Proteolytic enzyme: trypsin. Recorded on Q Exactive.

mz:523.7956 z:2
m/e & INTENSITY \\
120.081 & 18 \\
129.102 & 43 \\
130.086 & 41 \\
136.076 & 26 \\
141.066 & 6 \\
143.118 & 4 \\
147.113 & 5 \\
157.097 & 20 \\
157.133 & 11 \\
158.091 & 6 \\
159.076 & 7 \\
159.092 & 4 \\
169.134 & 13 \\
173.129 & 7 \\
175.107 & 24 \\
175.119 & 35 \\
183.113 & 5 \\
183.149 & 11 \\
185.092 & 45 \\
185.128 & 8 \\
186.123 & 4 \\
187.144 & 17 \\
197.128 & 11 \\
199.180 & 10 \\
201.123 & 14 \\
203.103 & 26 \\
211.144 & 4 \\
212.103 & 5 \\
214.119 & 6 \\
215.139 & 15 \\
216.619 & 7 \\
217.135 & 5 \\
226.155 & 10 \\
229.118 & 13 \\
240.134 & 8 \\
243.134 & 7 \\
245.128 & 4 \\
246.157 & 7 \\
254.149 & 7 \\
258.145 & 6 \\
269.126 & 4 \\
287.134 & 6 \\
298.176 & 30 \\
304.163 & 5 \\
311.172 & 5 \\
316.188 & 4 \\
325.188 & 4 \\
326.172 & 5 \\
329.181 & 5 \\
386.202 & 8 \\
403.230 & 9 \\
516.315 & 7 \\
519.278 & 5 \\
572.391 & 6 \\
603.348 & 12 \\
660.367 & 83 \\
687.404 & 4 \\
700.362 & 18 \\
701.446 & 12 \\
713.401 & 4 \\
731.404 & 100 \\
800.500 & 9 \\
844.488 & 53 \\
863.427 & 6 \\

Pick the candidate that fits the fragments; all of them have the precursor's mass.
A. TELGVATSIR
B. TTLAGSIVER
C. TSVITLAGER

B, which is TTLAGSIVER.

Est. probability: 0.99
Ions assigned: 157.133: int(LA-28), 158.091: y(1)-17, 173.129: int(SI-28), 175.107: a(2), 175.119: y(1), 183.113: int(SI-18), 185.092: b(2)-18, 185.128: int(LA), 187.144: int(TL-28), 197.128: int(TL-18), 201.123: int(SI), 203.103: b(2), 215.139: int(TL), 229.118: int(VE), 240.134: int(GSI-18), 258.145: int(GSI), 287.134: y(2)-17, 298.176: b(3)-18, 304.163: y(2), 316.188: b(3), 329.181: int(LAGS), 386.202: y(3)-17, 403.230: y(3), 516.315: y(4), 603.348: y(5), 660.367: y(6), 713.401: y(7)-18, 731.404: y(7), 844.488: y(8)